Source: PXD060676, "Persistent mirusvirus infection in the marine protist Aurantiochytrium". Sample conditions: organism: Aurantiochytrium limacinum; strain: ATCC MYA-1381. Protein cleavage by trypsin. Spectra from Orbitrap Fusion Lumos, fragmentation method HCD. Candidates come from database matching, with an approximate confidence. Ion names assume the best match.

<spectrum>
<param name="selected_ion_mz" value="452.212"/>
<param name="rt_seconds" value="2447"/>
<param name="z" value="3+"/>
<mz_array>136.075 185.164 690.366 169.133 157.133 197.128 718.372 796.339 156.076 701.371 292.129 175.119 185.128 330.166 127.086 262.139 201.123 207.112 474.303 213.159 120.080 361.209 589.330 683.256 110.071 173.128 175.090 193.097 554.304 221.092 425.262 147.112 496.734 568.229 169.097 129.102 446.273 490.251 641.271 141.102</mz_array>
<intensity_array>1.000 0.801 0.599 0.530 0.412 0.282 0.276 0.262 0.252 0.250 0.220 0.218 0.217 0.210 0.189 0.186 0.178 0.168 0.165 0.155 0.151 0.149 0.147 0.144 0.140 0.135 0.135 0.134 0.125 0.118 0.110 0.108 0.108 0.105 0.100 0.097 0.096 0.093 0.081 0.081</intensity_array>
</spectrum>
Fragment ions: imm. Y at 136.075; y7 at 796.339; y1 at 156.076; b3 at 292.129; y6 at 683.256; imm. H at 110.071; y9^2 at 496.734; y5 at 568.229
First choice: AGYAPVLDCHTAH
Match probability: 99%
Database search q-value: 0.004
Measured neutral mass: 1353.614 Da
Termini: one end was not made by the enzyme
Order taken from the database: A1-Y3, P5-V6, C9-A12